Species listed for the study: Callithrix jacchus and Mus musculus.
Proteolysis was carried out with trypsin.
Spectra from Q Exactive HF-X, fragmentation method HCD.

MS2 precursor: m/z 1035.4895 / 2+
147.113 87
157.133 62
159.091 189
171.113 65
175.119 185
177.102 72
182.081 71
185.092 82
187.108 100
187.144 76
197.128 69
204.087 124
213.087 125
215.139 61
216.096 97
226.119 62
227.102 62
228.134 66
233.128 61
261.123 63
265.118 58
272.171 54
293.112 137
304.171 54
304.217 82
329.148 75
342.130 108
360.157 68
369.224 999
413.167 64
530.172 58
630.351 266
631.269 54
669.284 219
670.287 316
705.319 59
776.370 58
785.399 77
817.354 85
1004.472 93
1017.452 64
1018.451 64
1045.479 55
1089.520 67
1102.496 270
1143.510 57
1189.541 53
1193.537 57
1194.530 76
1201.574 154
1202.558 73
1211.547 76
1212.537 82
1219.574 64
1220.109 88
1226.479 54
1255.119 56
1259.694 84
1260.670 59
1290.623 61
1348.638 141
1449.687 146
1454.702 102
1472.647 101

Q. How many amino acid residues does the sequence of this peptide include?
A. The peptide has 18 residues.

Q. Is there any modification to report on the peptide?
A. Reportable modification: yes; carboxymethylation on C10.

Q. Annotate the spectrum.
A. 369.22 y(3); 1102.50 y(10); 175.12 y(1); 1201.57 y(11); 1449.69 y(13); 1348.64 y(12); 293.11 b(2); 785.40 y(7); 360.16 internal MLD; 265.12 a(2); 1045.48 y(9); 272.17 y(2)

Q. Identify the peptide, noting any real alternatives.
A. YETNLTFVGC(+58.01)VGMLDPPR
Assignment confidence: secure

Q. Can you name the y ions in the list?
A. y1, y2, y3, y7, y9, y10, y11, y12 and y13.

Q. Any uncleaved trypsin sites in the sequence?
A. No site was missed.

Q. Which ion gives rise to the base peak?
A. It is y(3) at m/z 369.224: the last 3 residues (PPR), charge 1+.

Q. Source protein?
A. Sarcoplasmic/endoplasmic reticulum calcium ATPase 2 (Atp2a2, O55143, Mus musculus), residues 586 to 603 (other genes whose proteins hold it: 1).